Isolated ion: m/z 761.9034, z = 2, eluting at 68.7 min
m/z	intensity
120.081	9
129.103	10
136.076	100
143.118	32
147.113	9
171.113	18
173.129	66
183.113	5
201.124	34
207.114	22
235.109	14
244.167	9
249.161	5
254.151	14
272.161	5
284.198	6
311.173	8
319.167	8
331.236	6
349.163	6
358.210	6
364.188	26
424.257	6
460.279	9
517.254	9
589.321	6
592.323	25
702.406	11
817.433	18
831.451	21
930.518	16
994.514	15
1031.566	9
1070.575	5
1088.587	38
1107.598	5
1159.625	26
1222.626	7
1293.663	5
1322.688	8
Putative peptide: SLYAGTLDLEEALK (secure, 99%)
Calculated monoisotopic mass: 1521.7926 Da
Precursor error: -0.3 ppm
Intensity explained: 70%
Cleavages seen: 11 of 13
Order not shown by the fragments: S1-L2, A12-L13
What each peak is:
129.103 y1-H2O
136.076 immonium Y
147.113 y1
173.129 a2
183.113 b2-H2O
201.124 b2
207.114 internal YA-CO
235.109 internal YA
254.151 internal GTL-H2O
272.161 internal GTL
331.236 y3
364.188 b3
460.279 y4
589.321 y5
702.406 y6
817.433 y7
930.518 y8
1031.566 y9
1070.575 y10-H2O
1088.587 y10
1159.625 y11
1322.688 y12
Probably mixed in: AVISALSDSFADLYAPAPHNPK [z=3] - b2 171.113, y2 244.167, b3 284.198, y3 358.210, y5 592.323, y8 831.451, y9 994.514, y10 1107.598, y11 1222.626, y12 1293.663

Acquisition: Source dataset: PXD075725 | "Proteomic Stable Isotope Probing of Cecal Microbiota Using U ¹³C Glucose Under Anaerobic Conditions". The sample: organism: mouse cecal microbiota; treatment: 100% U-13C glucose labelling; medium: deoxygenated M9 medium with 0.3 g/L sodium thioglycolate; setting: anaerobic incubation. The proteins had been digested by trypsin. Spectra from Orbitrap Fusion Lumos, fragmentation method HCD.